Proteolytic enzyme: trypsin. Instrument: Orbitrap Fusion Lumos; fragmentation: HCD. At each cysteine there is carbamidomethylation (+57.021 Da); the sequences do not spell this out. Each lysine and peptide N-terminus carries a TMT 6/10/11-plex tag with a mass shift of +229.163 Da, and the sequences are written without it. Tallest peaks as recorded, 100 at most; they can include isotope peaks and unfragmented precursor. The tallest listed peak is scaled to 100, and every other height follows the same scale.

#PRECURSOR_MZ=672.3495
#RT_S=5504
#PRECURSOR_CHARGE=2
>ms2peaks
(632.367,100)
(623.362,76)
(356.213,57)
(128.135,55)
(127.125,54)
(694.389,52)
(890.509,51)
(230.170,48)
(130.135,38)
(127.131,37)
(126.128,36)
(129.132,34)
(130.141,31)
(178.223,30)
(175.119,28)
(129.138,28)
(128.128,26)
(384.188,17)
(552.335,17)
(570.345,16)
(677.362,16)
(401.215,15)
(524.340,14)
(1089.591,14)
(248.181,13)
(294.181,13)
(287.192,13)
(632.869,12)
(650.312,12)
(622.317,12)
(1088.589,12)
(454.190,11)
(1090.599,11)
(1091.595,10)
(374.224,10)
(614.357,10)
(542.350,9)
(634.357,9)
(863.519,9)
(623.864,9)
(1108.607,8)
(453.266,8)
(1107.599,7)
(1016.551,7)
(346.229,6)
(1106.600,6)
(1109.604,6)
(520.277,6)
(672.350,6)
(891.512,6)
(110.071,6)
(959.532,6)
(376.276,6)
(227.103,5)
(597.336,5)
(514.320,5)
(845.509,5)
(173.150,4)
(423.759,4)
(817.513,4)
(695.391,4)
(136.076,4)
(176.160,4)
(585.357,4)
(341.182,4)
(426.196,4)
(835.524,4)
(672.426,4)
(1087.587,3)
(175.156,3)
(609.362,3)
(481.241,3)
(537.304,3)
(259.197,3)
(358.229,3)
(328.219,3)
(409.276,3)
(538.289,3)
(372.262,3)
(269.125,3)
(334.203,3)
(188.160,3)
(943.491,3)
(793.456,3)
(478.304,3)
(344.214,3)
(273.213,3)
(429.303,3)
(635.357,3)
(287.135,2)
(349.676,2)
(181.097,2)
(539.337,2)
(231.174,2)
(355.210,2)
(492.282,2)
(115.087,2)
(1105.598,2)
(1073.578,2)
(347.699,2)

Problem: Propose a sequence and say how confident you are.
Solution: GS(ph)PVPPVPER (99%)

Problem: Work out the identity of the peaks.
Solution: 175.119: y1, 401.215: y3, 597.336: y5, 694.389: y6, 347.699: y6++, 793.456: y7, 890.509: y8, 287.192: b1, 454.190: b2, 650.312: b4, 943.491: b7, 287.135: y2-NH3, 384.188: y3-NH3, 677.362: y6-NH3, 959.532: y9-H3PO4, 356.213: b2-H3PO4, 453.266: b3-H3PO4, 552.335: b4-H3PO4, 845.509: b7-H3PO4, 259.197: a1, 426.196: a2, 622.317: a4, 623.362: precursor-H3PO4++, 672.350: precursor++, 227.103: PE internal, 294.181: PVP internal, 520.277: PPVPE internal, 230.170: intact tag, 126.128: tag reporter, 127.125: tag reporter, 127.131: tag reporter, 128.128: tag reporter, 128.135: tag reporter, 129.132: tag reporter, 129.138: tag reporter, 130.135: tag reporter, 130.141: tag reporter, 231.174: intact tag isotope, 623.864: precursor-H3PO4++ isotope, 695.391: y6 isotope, 891.512: y8 isotope

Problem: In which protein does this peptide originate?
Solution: Protein FAM83H (Fam83h, Q148V8), residues 947 to 956.